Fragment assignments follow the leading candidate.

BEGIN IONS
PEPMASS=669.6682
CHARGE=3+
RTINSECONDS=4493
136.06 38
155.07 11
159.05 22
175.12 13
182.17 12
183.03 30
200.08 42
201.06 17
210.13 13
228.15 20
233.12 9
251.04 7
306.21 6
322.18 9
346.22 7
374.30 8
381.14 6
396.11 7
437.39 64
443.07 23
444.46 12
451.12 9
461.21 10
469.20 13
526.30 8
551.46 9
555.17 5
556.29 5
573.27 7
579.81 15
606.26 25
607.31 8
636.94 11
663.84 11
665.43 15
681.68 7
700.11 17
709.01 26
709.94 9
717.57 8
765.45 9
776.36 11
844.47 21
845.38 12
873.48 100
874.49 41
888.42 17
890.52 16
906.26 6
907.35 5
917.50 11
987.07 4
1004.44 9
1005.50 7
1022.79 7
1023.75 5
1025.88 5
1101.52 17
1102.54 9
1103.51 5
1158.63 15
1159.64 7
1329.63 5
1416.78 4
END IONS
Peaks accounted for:
136.06,immonium Y
175.12,y1
200.08,a2
210.13,b2-H2O
228.15,b2
322.18,y2
374.30,b3-NH3
437.39,y7²⁺
461.21,b4-NH3
469.20,y3
551.46,y9²⁺
573.27,b5-H2O
579.81,y10²⁺
606.26,y4
636.94,y11²⁺
663.84,parent-H2O³⁺
665.43,y12²⁺
709.01,y13²⁺
765.45,y14²⁺
776.36,y6
873.48,y7
874.49,y7 isotope
888.42,b9-H2O
890.52,y16²⁺
1004.44,y8
1101.52,y9
1102.54,y9 isotope
1158.63,y10
1159.64,y10 isotope
1329.63,y12
1416.78,y13
Candidate: QVYSLSGNGPMPGLHFFR - confident
Molecular formula: C92H135N25O24S; Monoisotopic mass: 2005.9833 Da; Backbone bonds with an ion: 14 of 17; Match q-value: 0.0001; From protein: Diacylglycerol kinase beta (Dgkb, Q6NS52); Residues: 465-482; Observed mass: 2005.983 Da

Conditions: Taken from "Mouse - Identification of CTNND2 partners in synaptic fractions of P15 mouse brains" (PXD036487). The sample comes from Mus musculus. Proteolysis was carried out with trypsin. The spectra come from Orbitrap Fusion, and fragmentation was by HCD. MS2 resolution: low (0.5 m/z tolerance).